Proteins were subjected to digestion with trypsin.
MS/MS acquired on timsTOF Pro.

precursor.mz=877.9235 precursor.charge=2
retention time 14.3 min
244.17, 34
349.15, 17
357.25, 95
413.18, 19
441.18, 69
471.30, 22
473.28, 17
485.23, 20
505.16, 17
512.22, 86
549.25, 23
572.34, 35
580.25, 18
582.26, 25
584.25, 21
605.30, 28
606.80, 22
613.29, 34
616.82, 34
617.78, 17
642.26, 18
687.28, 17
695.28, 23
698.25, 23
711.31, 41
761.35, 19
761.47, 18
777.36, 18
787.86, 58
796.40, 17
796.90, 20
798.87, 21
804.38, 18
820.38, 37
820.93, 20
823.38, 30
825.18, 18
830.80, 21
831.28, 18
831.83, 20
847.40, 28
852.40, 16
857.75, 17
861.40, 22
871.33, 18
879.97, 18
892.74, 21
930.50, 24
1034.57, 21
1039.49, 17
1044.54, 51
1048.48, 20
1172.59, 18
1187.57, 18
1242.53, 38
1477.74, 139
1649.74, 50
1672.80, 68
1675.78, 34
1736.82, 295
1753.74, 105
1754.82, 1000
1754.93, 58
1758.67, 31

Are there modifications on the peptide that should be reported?
The answer is no.

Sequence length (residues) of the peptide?
15 residues in total.

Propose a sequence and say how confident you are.
YNYAAQNTEQTNIPK
Match confidence: 99%

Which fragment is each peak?
m/z 1477.74: y(13)+
m/z 357.25: y(3)+
m/z 512.22: b(4)+
m/z 441.18: b(3)+
m/z 1044.54: y(9)+
m/z 711.31: b(6)+
m/z 572.34: y(5)+
m/z 244.17: y(2)+
m/z 930.50: y(8)+
m/z 471.30: y(4)+
m/z 796.90: y(14)++ isotope
m/z 413.18: a(3)+
m/z 1172.59: y(10)+
m/z 349.15: int. NYA
m/z 796.40: y(14)++

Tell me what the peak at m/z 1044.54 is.
Assignment for m/z 1044.54: y(9)+, i.e. the last 9 residues (NTEQTNIPK), charge 1+.

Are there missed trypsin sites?
Count: 0.

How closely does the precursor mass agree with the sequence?
Calc. m/z 877.9208, error +3.0 ppm.